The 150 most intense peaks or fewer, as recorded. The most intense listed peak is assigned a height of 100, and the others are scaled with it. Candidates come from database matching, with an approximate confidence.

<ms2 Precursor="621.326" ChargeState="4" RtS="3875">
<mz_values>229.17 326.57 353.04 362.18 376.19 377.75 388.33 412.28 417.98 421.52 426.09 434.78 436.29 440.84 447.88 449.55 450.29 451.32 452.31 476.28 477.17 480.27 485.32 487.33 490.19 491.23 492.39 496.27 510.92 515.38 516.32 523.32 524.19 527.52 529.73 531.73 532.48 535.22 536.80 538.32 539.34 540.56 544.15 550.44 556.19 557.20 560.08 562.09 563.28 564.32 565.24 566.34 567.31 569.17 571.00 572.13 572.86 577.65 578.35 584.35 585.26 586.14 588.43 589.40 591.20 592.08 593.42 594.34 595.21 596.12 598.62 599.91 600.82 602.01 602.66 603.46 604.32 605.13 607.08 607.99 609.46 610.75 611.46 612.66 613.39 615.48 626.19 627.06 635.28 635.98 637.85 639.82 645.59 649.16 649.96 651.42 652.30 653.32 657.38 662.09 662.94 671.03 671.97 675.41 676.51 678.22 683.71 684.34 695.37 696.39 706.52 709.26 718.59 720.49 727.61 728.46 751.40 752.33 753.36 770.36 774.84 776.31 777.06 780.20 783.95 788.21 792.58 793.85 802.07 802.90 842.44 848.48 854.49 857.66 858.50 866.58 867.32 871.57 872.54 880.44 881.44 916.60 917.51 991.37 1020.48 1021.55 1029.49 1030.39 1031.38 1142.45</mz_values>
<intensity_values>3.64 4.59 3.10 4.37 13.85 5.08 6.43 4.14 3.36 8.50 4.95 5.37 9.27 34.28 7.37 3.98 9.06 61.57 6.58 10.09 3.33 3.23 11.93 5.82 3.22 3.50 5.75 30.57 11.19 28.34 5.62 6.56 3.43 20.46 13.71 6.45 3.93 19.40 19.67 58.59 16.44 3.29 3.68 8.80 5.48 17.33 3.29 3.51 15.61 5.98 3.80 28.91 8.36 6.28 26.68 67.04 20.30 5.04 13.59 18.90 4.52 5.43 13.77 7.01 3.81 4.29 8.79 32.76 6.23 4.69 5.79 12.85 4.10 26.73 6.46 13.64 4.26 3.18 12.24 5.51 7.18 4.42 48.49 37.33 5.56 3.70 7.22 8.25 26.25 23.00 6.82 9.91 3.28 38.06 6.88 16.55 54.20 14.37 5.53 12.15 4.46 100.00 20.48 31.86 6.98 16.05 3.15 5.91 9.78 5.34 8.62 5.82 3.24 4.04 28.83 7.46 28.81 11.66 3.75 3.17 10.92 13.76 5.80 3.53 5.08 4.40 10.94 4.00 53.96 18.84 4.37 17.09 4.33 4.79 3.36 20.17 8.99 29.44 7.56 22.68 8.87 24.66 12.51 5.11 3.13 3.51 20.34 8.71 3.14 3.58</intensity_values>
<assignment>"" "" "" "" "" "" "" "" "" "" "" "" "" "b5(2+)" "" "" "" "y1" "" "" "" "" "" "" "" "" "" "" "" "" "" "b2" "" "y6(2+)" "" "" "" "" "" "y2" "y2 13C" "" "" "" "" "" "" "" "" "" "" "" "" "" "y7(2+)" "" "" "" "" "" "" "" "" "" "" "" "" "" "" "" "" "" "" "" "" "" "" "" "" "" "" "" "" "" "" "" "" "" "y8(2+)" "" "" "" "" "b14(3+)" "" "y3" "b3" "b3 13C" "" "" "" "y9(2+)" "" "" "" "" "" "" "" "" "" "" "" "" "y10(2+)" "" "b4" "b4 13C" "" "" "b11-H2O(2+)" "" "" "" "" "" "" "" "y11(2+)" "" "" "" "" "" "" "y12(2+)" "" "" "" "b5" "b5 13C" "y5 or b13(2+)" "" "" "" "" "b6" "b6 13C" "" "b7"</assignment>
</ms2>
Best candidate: [TMTpro]-FAEVEC[Methylthio]LAESHQHLSK[TMTpro]
Match confidence: 0.99
Mods: a TMTpro tag on the N-terminus, methylthio (MMTS) blocking on C6 and a TMTpro tag on K16
Chemical formula: C96[13C]14H174N24[15N]4O32S2
Theoretical neutral mass: 2481.2641 Da
Intensity explained: 37%
Bonds covered: 12 of 15
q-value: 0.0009
Organism: Homo sapiens
Neutral mass: 2481.275 Da
Residues the ladder does not order: F1-A2, H11-H13

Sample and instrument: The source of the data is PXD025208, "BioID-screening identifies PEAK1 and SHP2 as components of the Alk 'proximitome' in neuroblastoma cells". Material from Homo sapiens was analysed. Experimental condition: strain: neuroblastoma cell line expressing inducible ALK-BirA*; material: cells; extract: streptavidin pull-down of biotinylated proteins. Digestion was done with trypsin. MS2 spectra: CID, acquired on Orbitrap Fusion Lumos. Fragment tolerance: 0.5 m/z.